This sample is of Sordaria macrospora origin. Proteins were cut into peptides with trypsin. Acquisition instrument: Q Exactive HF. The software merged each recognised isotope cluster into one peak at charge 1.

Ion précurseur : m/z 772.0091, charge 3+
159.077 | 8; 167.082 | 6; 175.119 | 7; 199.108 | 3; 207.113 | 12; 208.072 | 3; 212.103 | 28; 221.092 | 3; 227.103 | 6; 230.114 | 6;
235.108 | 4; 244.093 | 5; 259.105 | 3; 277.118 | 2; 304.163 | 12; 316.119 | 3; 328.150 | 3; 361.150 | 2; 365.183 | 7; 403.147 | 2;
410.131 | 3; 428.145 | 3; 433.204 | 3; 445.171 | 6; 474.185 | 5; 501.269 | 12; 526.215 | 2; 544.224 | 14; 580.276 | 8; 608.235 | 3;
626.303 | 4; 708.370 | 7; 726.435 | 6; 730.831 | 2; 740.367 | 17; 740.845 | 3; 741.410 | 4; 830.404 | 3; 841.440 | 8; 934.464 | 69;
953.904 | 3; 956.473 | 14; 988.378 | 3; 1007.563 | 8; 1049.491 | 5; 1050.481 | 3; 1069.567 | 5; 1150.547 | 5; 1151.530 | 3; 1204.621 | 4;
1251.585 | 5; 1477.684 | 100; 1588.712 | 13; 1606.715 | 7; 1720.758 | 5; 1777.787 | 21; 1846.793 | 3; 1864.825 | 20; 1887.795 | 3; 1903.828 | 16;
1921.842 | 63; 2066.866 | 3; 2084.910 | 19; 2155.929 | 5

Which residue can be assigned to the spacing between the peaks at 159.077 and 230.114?
The step is 71.037; alanine (A) has residue mass 71.037 and matches it.

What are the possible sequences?
ASAYGSGNEPETTDPEKFEER 99%

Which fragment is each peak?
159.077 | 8 [b2]; 167.082 | 6 [n/a]; 175.119 | 7 [y1]; 199.108 | 3 [internal EP-CO]; 207.113 | 12 [internal AY-CO]; 208.072 | 3 [n/a]; 212.103 | 28 [b3-H2O]; 221.092 | 3 [internal YG]; 227.103 | 6 [internal EP]; 230.114 | 6 [b3];
235.108 | 4 [internal AY]; 244.093 | 5 [internal NE]; 259.105 | 3 [internal SGN]; 277.118 | 2 [internal FE]; 304.163 | 12 [y2]; 316.119 | 3 [n/a]; 328.150 | 3 [internal PET]; 361.150 | 2 [n/a]; 365.183 | 7 [n/a]; 403.147 | 2 [n/a];
410.131 | 3 [n/a]; 428.145 | 3 [n/a]; 433.204 | 3 [y3]; 445.171 | 6 [n/a]; 474.185 | 5 [n/a]; 501.269 | 12 [n/a]; 526.215 | 2 [n/a]; 544.224 | 14 [internal PETTD]; 580.276 | 8 [y4]; 608.235 | 3 [n/a];
626.303 | 4 [y10^2]; 708.370 | 7 [y5]; 726.435 | 6 [n/a]; 730.831 | 2 [y12-NH3^2]; 740.367 | 17 [n/a]; 740.845 | 3 [n/a]; 741.410 | 4 [n/a]; 830.404 | 3 [n/a]; 841.440 | 8 [n/a]; 934.464 | 69 [y7];
953.904 | 3 [n/a]; 956.473 | 14 [n/a]; 988.378 | 3 [n/a]; 1007.563 | 8 [n/a]; 1049.491 | 5 [y8]; 1050.481 | 3 [n/a]; 1069.567 | 5 [n/a]; 1150.547 | 5 [y9]; 1151.530 | 3 [n/a]; 1204.621 | 4 [n/a];
1251.585 | 5 [y10]; 1477.684 | 100 [y12]; 1588.712 | 13 [y13-H2O]; 1606.715 | 7 [y13]; 1720.758 | 5 [y14]; 1777.787 | 21 [y15]; 1846.793 | 3 [y16-H2O]; 1864.825 | 20 [y16]; 1887.795 | 3 [n/a]; 1903.828 | 16 [y17-H2O];
1921.842 | 63 [y17]; 2066.866 | 3 [n/a]; 2084.910 | 19 [y18]; 2155.929 | 5 [y19]

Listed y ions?
y1, y2, y3, y4, y5, y7, y8, y9, y10, y12, y13, y14, y15, y16, y17, y18 and y19.

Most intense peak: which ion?
The ion y12 accounts for m/z 1477.684: the last 12 residues (PETTDPEKFEER), charge 1+.